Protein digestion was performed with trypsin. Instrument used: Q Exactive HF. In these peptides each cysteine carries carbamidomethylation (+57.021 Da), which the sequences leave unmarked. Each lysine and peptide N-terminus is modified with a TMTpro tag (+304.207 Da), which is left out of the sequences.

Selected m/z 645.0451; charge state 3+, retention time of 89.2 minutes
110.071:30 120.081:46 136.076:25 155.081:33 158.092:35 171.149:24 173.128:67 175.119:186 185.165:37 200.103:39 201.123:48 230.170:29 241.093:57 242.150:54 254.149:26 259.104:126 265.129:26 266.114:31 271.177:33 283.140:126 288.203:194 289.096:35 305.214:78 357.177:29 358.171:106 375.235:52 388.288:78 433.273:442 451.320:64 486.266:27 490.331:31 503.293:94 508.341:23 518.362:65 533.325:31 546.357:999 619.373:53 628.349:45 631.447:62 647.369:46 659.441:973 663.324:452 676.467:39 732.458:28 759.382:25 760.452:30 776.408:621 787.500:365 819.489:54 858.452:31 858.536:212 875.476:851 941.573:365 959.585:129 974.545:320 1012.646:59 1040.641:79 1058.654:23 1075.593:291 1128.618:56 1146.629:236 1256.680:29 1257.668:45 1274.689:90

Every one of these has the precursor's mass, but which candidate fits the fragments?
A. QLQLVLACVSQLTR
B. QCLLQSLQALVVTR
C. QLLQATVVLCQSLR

C, sequence QLLQATVVLCQSLR. b and y ions with a match: 5 for A, 3 for B and 18 for C.

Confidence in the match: 99%
Annotated peaks: 158.09: y1-NH3; 173.13: internal TV-CO; 175.12: y1; 200.10: internal QA; 201.12: internal TV; 242.15: internal LQ; 271.18: y2-NH3; 288.20: y2; 289.10: internal CQ; 305.21: tag ion; 375.24: y3; 433.27: b1; 486.27: y4-NH3; 503.29: y4; 518.36: a2; 546.36: b2; 631.45: a3; 659.44: b3; 663.32: y5; 759.38: y6-NH3; 776.41: y6; 787.50: b4; 858.45: y7-NH3; 858.54: b5; 875.48: y7; 941.57: b6-H2O; 959.59: b6; 974.55: y8; 1040.64: b7-H2O; 1058.65: b7; 1075.59: y9; 1128.62: y10-H2O; 1146.63: y10; 1256.68: y11-H2O; 1257.67: y11-NH3; 1274.69: y11